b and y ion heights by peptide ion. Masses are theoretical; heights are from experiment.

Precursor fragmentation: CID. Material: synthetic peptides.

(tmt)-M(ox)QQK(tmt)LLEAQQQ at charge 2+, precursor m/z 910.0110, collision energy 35
275.135 1 y2
377.206 2 b1
403.194 1 y3
474.231 4 y4
552.336 4 b5²⁺
593.853 1 y8²⁺
603.273 3 y5
608.878 5 b6²⁺
633.323 3 b3
673.399 30 b7²⁺
708.918 8 b8²⁺
716.357 4 y6
772.947 51 b9²⁺
829.441 6 y7
836.976 100 b10²⁺
990.581 4 b4
1103.665 7 b5
1186.699 4 y8
1216.749 10 b6
1314.758 1 y9
1345.791 7 b7
1416.828 5 b8
1442.816 3 y10
1544.887 4 b9

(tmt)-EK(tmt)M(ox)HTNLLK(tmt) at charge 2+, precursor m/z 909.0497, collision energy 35
359.213 2 b1
376.276 39 y1
489.360 9 y2
602.444 100 y3
608.331 16 b6²⁺
664.873 7 b7²⁺
716.471 4 b2
721.416 9 b8²⁺
729.947 9 y8²⁺
817.534 2 y5
863.506 2 b3
954.593 2 y6
1000.565 3 b4
1101.629 5 y7
1215.656 77 b6
1328.740 6 b7
1441.824 17 b8
1458.887 2 y8

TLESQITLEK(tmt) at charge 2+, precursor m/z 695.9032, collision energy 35
344.182 5 b3
376.276 68 y1
416.771 8 y5²⁺
431.214 5 b4
505.318 95 y2
524.316 5 y7²⁺
559.272 16 b5
588.837 19 y8²⁺
618.402 46 y3
645.379 8 y9²⁺
672.356 51 b6
719.450 100 y4
773.404 16 b7
832.534 41 y5
886.488 27 b8
960.593 14 y6
1015.531 24 b9
1047.625 11 y7
1176.667 5 y8